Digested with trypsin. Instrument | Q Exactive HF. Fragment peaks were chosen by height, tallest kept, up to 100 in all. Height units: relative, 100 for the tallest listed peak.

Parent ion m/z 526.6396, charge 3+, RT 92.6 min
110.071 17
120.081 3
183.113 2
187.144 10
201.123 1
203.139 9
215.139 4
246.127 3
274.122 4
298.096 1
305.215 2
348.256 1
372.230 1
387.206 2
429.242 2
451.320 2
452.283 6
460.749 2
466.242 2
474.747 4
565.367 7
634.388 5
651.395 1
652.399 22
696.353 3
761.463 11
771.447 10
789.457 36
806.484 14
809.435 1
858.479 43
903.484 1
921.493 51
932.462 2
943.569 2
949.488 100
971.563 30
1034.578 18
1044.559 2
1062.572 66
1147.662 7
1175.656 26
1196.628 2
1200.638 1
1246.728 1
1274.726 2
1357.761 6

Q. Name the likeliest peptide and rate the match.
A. (tmtpro)-FLSHC(cam)LLVTLA
Confidence in the match: very strong

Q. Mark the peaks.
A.
m/z 949.488: b5
m/z 1062.572: b6
m/z 921.493: a5
m/z 789.457: b4
m/z 1175.656: b7
m/z 652.399: b3
m/z 1034.578: a6
m/z 110.071: imm H
m/z 761.463: a4
m/z 771.447: b4-18
m/z 187.144: int. TL-28
m/z 203.139: y2
m/z 1147.662: a7
m/z 565.367: b2
m/z 1357.761: b9-18
m/z 452.283: b1
m/z 634.388: b3-18
m/z 215.139: int. TL
m/z 274.122: int. C(cam)L
m/z 120.081: imm F
m/z 246.127: int. C(cam)L-28
m/z 466.242: b5-18^2
m/z 387.206: int. C(cam)LL
m/z 183.113: int. LS-18
m/z 1274.726: b8
m/z 305.215: cleaved tag
m/z 1044.559: b6-18
m/z 201.123: int. LS
m/z 1246.728: a8
m/z 298.096: int. HC(cam)

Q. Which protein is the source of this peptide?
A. Hemoglobin subunit alpha-1/2 (Hba1, P01946), residues 101 to 111 (shared; other genes: 4).

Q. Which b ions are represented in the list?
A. b1, b2, b3, b4, b5, b6, b7 and b8.

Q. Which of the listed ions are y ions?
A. y2.